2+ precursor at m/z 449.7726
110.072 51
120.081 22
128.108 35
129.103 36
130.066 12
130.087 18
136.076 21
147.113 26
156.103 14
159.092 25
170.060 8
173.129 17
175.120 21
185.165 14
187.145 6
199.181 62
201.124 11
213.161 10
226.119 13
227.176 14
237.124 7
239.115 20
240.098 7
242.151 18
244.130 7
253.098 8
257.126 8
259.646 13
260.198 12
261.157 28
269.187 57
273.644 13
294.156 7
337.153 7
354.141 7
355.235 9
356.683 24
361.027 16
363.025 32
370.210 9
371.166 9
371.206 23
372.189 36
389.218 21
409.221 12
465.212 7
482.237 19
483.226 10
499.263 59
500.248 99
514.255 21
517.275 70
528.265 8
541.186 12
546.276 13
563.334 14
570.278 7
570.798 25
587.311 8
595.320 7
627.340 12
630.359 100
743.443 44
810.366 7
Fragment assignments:
- 128.108: a1
- 129.103: y1-H2O
- 130.087: y1-NH3
- 147.113: y1
- 156.103: b1
- 244.130: y2-NH3
- 261.157: y2
- 269.187: b2
- 355.235: internal LIQ
- 370.210: internal IQQ
- 371.166: internal QQN
- 371.206: y3-H2O
- 372.189: y3-NH3
- 389.218: y3
- 499.263: y4-H2O
- 500.248: y4-NH3
- 517.275: y4
- 630.359: y5
- 743.443: y6
Best hit: [+42.0106]-LLIQQNK (0.90); [+42.0106]-LLLQQNK (0.10)
Mass alone cannot separate the I and L versions.
Molecular formula: C40H71N11O12
Theoretical neutral mass: 897.5284 Da
Matched intensity: 50%
Bond coverage: 6 of 6
Order taken from the database: none

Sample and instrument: Organism(s): Homo sapiens. Proteins were digested with trypsin. MS2 fragmentation method: HCD.